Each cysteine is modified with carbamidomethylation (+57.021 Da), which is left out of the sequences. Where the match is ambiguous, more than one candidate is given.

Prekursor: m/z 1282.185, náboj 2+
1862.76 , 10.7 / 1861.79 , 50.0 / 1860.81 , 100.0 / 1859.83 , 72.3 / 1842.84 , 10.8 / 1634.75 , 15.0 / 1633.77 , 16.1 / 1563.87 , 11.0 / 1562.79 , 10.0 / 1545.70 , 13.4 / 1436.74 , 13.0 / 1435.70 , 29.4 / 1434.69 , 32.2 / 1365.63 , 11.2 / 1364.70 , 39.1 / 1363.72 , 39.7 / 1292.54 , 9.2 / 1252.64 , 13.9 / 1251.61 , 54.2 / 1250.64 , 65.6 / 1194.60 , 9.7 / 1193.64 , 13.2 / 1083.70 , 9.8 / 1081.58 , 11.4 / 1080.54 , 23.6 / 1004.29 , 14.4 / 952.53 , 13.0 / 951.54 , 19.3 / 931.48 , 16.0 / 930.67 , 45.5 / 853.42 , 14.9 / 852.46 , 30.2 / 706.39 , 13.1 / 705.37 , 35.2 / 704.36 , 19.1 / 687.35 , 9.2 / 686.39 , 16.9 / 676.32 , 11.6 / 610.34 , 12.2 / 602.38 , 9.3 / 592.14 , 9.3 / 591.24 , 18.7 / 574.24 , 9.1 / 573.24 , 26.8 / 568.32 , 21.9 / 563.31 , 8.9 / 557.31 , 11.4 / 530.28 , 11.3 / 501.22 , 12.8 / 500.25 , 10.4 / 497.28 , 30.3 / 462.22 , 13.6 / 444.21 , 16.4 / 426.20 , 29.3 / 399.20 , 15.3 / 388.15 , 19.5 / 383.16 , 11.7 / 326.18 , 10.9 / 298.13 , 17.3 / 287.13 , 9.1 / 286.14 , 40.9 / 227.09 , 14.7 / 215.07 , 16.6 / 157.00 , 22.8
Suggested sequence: GVEITGFPEAQALGLEVFHAGTALK[Label:13C(6)15N(2)], 0.99
Mods: a heavy SILAC label on K25; Formula: C111[13C]6H183N27[15N]2O35; Theoretical neutral mass: 2562.3573 Da; Explained intensity: 68%; Bond coverage: 18 of 24; Taxon: Homo sapiens; Measured neutral mass: 2562.355 Da; Order not shown by the fragments: G1-V2, P8-E9, G21-K25
Annotation: 157.00 is b2; 286.14 is b3; 399.20 is b4; 497.28 is y5; 500.25 is b5; 557.31 is b6; 568.32 is y6; 676.32 is a7; 686.39 is b7-H2O; 704.36 is b7; 705.37 is y7; 706.39 is y7 iso1; 852.46 is y8; 853.42 is y8 iso1; 930.67 is y18++; 951.54 is y9; 952.53 is y9 iso1; 1004.29 is y19++; 1080.54 is y10; 1081.58 is y10 iso1; 1193.64 is y11; 1194.60 is y11 iso1; 1250.64 is y12; 1251.61 is y12 iso1; 1363.72 is y13; 1364.70 is y13 iso1; 1434.69 is y14; 1435.70 is y14 iso1; 1562.79 is y15; 1563.87 is y15 iso1; 1633.77 is y16; 1634.75 is y16 iso1; 1859.83 is y18; 1860.81 is y18 iso1

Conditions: Sample origin: Homo sapiens. Instrument for these spectra: Orbitrap Fusion. Expect fragment mass errors of up to 0.5 m/z.